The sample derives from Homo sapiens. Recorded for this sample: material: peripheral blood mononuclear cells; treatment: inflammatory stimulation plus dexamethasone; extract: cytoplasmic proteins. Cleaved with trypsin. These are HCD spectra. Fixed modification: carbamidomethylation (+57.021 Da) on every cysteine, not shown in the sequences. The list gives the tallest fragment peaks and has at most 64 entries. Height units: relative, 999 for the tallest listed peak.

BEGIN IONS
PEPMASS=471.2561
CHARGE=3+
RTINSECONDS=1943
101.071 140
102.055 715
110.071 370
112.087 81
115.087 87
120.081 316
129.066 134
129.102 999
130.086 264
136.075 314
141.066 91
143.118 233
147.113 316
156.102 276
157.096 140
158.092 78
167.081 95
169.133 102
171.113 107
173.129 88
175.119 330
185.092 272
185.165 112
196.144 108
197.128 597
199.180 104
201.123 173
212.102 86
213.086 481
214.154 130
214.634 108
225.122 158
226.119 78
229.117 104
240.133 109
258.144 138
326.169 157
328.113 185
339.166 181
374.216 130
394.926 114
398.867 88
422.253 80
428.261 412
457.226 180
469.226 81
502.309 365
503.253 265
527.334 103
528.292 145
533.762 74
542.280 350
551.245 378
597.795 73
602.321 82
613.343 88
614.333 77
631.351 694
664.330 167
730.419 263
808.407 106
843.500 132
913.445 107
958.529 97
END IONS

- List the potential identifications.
  QLDPDLVEAQRK
Certainty: firm, 99%

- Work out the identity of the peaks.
  101.071 -> a1 | 102.055 -> E immonium | 112.087 -> R-NH3 immonium | 129.102 -> y1-H2O | 130.086 -> y1-NH3 | 147.113 -> y1 | 214.154 -> a2 | 225.122 -> b2-NH3 | 326.169 -> LDP internal | 328.113 -> DPD internal | 339.166 -> b3-H2O | 422.253 -> y7(2+) | 457.226 -> DLVE internal | 502.309 -> y4 | 528.292 -> y9(2+) | 551.245 -> b5-H2O | 613.343 -> y5-H2O | 631.351 -> y5 | 664.330 -> b6-H2O | 730.419 -> y6 | 843.500 -> y7 | 958.529 -> y8